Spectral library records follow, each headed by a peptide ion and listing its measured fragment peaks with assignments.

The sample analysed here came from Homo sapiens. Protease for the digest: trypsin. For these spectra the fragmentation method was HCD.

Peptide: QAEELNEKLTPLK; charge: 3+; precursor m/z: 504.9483
mass=110.072, height=162
mass=115.087, height=210
mass=120.081, height=121
mass=129.102, height=999 (y1-H2O)
mass=130.050, height=104
mass=130.087, height=467 (y1-NH3)
mass=133.043, height=84
mass=136.076, height=150
mass=143.082, height=210
mass=143.118, height=87
mass=147.113, height=584 (y1)
mass=154.098, height=140
mass=155.082, height=662
mass=159.077, height=129
mass=167.093, height=72
mass=171.113, height=60
mass=172.072, height=67
mass=172.107, height=92 (a2)
mass=173.092, height=62
mass=175.119, height=130
mass=180.101, height=95
mass=182.093, height=172 (b2-H2O)
mass=183.077, height=271 (b2-NH3)
mass=183.149, height=118
mass=185.129, height=58
mass=185.165, height=83
mass=197.129, height=70
mass=201.087, height=70
mass=204.135, height=79
mass=211.144, height=114
mass=215.139, height=113
mass=240.134, height=84
mass=241.081, height=119
mass=243.109, height=65
mass=256.165, height=99
mass=259.093, height=119
mass=260.197, height=152 (y2)
mass=311.135, height=61 (b3-H2O)
mass=312.118, height=88 (b3-NH3)
mass=341.675, height=68
mass=357.250, height=394 (y3)
mass=377.192, height=58
mass=440.177, height=114 (b4-H2O)
mass=458.297, height=150 (y4)
mass=471.784, height=61 (y8++)
mass=496.252, height=65
mass=496.723, height=70
mass=498.940, height=67 (precursor-H2O+++)
mass=510.262, height=82
mass=528.331, height=75 (y9++)
mass=545.284, height=133
mass=550.283, height=130
mass=553.264, height=94 (b5-H2O)
mass=553.371, height=60 (y5-H2O)
mass=571.383, height=123 (y5)
mass=648.359, height=66 (y11-H2O++)
mass=667.307, height=94 (b6-H2O)
mass=699.485, height=72 (y6)
mass=753.382, height=96
mass=796.344, height=86 (b7-H2O)
mass=811.357, height=62
mass=828.522, height=83 (y7)
mass=858.469, height=92
mass=942.556, height=68 (y8)
Posterior probability: 99%